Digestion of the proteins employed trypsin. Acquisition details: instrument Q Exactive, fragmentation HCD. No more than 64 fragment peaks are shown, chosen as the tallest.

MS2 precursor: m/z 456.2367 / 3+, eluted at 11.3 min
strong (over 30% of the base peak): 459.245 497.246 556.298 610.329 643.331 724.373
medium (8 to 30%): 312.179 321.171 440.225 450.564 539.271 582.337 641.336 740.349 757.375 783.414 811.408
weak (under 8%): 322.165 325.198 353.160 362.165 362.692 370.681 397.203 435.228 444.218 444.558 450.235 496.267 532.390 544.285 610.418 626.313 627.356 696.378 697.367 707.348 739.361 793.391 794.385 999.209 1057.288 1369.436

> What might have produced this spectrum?
1. RPADGLNSPFHR | confident, 99%

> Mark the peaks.
y2 at 312.179 | y3 at 459.245 | y4 at 556.298 | y5 at 643.331 | y5++ at 322.165 | y6 at 757.375 | b3 at 325.198 | b4 at 440.225 | b5 at 497.246 | b6 at 610.329 | b7 at 724.373 | b7++ at 362.692 | b8 at 811.408 | y4-NH3 at 539.271 | y6-H2O at 739.361 | y6-NH3 at 740.349 | y6-NH3++ at 370.681 | b7-NH3 at 707.348 | b8-H2O at 793.391 | b8-NH3 at 794.385 | b8-H2O++ at 397.203 | a6 at 582.337 | a7 at 696.378 | a8 at 783.414 | precursor-H2O+++ at 450.235 | precursor-NH3+++ at 450.564

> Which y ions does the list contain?
y2, y3, y4, y5 and y6.

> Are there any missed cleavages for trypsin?
None.